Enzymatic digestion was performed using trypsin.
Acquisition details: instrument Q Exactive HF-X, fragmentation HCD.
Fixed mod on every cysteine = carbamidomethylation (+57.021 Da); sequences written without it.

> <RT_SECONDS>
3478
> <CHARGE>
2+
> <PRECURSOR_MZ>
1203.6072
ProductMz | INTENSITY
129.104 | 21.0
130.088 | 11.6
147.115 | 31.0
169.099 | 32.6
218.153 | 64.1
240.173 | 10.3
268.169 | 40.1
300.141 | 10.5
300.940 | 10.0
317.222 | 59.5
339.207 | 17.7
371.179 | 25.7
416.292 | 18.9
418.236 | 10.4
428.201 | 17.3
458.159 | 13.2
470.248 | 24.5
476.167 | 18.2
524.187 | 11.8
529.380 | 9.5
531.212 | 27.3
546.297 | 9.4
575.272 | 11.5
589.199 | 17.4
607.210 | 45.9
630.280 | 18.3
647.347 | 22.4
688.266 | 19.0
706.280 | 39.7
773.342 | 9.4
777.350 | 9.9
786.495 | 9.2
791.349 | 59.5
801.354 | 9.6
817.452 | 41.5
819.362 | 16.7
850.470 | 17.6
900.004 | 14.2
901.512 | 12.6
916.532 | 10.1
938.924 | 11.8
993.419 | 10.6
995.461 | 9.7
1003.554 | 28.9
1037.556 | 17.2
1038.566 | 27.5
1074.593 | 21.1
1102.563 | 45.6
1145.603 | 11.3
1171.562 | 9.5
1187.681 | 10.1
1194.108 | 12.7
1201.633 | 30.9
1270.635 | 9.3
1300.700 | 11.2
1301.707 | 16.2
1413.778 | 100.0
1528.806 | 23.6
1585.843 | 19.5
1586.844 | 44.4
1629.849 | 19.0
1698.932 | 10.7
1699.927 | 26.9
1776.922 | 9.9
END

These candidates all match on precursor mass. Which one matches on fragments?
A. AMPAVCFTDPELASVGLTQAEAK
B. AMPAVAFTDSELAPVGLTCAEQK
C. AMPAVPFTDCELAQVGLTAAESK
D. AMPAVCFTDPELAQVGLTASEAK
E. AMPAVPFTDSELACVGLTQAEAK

Answer: A
Number of matched b and y ions: 20 for A, 5 for B, 8 for C, 16 for D and 10 for E.

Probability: 0.99
Fragment annotation:
1413.778: y14
218.153: y2
1102.563: y21 2+
817.452: y8
268.169: internal PAV
147.115: y1
1003.554: y10
371.179: b4
470.248: b5
1528.806: y15
647.347: y6
1074.593: y11
129.104: y1-H2O
1629.849: y16
630.280: b6
428.201: internal PAVC
524.187: internal CFTD
130.088: y1-NH3
575.272: internal PAVCF
993.419: b9
300.141: b3
418.236: y4
1187.681: y12
916.532: y9
777.350: b7
1776.922: y17
546.297: y5
Further peaks fit a co-eluting peptide: DTDSGMVLGDLVYHDQELVVAK/2 at m/z 1202.61, with y3 317.222, y4 416.292, b5 476.167, y5 529.380, b6 607.210, b7 706.280, b8 819.362, y8 901.512, y9 1038.566, y10 1201.633, y11 1300.700, y14 1585.843, y15 1698.932